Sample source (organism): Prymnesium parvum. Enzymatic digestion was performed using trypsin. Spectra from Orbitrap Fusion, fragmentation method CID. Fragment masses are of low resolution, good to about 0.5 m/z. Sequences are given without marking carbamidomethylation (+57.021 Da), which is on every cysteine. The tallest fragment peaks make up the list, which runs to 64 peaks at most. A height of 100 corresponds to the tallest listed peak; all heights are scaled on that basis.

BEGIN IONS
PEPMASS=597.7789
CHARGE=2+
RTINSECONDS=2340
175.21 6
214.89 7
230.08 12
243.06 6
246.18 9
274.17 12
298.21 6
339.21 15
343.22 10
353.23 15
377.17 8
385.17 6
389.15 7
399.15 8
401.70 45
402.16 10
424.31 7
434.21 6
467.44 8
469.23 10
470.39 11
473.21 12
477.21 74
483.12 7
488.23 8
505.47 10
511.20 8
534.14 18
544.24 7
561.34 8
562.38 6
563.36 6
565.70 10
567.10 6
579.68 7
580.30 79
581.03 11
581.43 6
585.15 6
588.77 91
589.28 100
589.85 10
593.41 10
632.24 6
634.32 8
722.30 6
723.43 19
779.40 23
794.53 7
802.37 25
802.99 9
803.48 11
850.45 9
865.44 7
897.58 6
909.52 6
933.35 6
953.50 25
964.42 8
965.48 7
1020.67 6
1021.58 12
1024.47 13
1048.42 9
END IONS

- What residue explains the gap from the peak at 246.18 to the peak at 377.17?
  Taking the difference yields 130.99, in agreement with methionine (M), residue mass 131.04.

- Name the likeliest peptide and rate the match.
  QTYPAEQMAR
Estimated confidence: 99%

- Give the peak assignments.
  175.21 y(1)+
246.18 y(2)+
377.17 y(3)+
505.47 y(4)+
634.32 y(5)+
353.23 y(6)++
802.37 y(7)+
401.70 y(7)++
483.12 y(8)++
230.08 b(2)+
561.34 b(5)+
488.23 y(4)-NH3+
1048.42 y(9)-H2O+
473.21 b(4)-NH3+
544.24 b(5)-NH3+
588.77 p-H2O++